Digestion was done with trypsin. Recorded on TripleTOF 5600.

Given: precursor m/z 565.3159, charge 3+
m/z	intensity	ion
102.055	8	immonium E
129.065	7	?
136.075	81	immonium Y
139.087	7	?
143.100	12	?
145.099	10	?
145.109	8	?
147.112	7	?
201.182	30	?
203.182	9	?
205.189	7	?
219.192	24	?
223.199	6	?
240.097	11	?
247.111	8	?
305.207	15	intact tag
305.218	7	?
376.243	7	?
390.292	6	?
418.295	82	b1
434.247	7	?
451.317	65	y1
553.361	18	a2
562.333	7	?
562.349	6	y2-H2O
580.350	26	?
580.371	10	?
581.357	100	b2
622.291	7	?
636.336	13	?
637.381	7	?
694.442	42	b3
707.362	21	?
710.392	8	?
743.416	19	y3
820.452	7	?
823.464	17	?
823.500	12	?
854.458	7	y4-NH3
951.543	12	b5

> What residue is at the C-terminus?
That is lysine (K).

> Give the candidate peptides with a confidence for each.
[+304.2054]-LYIEQYEK[+304.2054]
Reliability: near certain, 99%

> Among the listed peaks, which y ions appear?
y1 and y3.

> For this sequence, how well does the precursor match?
Calculation gives m/z 565.3255, hence an error of -17.1 ppm.